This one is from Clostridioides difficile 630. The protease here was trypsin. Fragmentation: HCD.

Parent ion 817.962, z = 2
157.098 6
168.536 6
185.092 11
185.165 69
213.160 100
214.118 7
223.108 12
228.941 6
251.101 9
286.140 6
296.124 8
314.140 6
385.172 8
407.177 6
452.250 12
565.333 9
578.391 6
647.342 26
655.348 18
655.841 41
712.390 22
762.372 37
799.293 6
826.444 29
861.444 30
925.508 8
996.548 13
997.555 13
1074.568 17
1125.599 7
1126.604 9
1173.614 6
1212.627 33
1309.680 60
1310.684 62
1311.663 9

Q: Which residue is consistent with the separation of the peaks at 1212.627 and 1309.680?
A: The two peaks differ by 97.053; this matches proline (P), residue mass 97.053.

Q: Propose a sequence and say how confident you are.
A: LVLPSEAVNFLGTFK
Match probability: 99%

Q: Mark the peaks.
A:
mz,ion
213.16,b2
185.17,a2
1310.68,y12 13C
1309.68,y12
1212.63,y11
826.44,y7
655.35,y12^2
997.56,y9 13C
996.55,y9
452.25,y4
185.09,int. PS
1126.60,y10 13C
565.33,y5
925.51,y8
385.17,int. PSEA
214.12,int. VN
1125.60,y10
157.10,int. PS-28

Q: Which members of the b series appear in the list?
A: b2.

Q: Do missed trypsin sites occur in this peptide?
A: Count: 0.

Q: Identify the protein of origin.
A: Band 7 domain-containing protein (CD630_08810, Q18A72), residues 305 to 319.